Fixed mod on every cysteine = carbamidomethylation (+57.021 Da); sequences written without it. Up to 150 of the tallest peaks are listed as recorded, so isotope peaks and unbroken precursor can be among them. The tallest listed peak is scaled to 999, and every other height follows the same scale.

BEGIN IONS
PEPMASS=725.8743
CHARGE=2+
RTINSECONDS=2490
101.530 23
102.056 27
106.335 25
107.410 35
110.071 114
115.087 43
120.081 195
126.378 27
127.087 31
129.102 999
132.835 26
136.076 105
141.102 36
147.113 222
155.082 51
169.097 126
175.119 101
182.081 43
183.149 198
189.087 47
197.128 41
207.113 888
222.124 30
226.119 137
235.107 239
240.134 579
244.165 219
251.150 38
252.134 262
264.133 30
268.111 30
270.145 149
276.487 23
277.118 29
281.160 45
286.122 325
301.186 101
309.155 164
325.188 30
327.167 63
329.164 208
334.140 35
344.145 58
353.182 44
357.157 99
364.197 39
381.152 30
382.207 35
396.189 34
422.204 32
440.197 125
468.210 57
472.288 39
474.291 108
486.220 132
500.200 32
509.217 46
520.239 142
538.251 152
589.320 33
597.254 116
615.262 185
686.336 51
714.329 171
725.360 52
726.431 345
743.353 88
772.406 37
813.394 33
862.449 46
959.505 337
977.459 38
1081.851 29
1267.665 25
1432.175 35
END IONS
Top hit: SFEKPSSVDEVVK
Match probability: 0.70
Precursor neutral mass: 1449.734 Da
Annotation:
147.113  y(1)
474.291  y(4)
589.320  y(5)
862.449  y(8)
959.505  y(9)
235.107  b(2)
977.459  b(9)
129.102  y(1)-H2O
207.113  a(2)
344.145  int(VDE)
486.220  int(PSSVD)
615.262  int(PSSVDE)
102.056  immonium E
120.081  immonium F

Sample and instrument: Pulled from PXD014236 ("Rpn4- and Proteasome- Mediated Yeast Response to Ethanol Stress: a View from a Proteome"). The analysed material came from Saccharomyces cerevisiae. The sample: medium: YPD. The protease here was trypsin. Spectrometer: Q Exactive HF.